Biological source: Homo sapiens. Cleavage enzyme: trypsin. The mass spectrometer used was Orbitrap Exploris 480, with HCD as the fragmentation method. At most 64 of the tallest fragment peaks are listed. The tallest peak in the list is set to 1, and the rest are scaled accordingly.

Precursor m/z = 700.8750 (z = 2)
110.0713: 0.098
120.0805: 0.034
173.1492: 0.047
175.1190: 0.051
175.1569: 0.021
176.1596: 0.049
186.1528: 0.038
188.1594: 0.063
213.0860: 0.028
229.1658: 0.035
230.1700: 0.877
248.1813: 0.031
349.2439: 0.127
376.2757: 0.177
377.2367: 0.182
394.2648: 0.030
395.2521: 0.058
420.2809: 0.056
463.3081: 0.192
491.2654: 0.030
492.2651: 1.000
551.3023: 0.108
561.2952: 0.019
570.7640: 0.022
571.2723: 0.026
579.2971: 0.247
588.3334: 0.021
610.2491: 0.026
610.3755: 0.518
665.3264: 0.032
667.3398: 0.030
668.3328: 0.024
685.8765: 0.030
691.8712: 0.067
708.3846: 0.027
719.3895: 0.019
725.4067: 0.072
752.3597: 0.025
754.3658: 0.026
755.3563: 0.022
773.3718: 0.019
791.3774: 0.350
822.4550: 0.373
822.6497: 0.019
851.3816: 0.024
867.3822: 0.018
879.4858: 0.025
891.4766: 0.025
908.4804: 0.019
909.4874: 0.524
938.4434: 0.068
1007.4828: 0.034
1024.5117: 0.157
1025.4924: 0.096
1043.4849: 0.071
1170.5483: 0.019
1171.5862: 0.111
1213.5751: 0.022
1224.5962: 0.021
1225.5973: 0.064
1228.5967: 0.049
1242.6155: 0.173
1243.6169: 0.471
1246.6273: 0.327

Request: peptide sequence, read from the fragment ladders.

From precursor m/z 700.8750 and charge 2+, the neutral mass comes to 1399.735 Da.

Series: y; read from: C-terminus; start: water plus a proton (19.018):
y1 376.2757: +357.2579 = K(+229.16)
y2 463.3081: +87.0324 = S
y3 610.3755: +147.0674 = F
y4 725.4067: +115.0312 = D
y5 822.4550: +97.0483 = P
y6 909.4874: +87.0324 = S
y7 1024.5117: +115.0243 = D
From the end of the y ladder to the whole peptide (MH+): 376.23 = F with the terminal +229.16

b ions in order from the N-terminus, measured from a proton (1.007):
b1 377.2367: +376.2294 = F with the terminal +229.16
b2 492.2651: +115.0284 = D
b3 579.2971: +87.0320 = S
b5 791.3774: +212.0803 = a gap that fits D + P (order open)
b6 938.4434: +147.0660 = F
End of the b ladder to MH+ - H2O: 444.29 = a gap that fits K(+229.16) + S (order open)

Assigned peptide (+229.16)-FDSPDFSK(+229.16), theoretical mass 1399.739 Da.

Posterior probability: 0.99
Fragment ions: 120.0805 -> immonium F | 213.0860 -> int(PD) | 230.1700 -> whole tag | 349.2439 -> a1 | 376.2757 -> y1 | 377.2367 -> b1 | 463.3081 -> y2 | 492.2651 -> b2 | 551.3023 -> a3 | 579.2971 -> b3 | 610.3755 -> y3 | 691.8712 -> p-H2O 2+ | 725.4067 -> y4 | 773.3718 -> b5-H2O | 791.3774 -> b5 | 822.4550 -> y5 | 891.4766 -> y6-H2O | 909.4874 -> y6 | 938.4434 -> b6 | 1024.5117 -> y7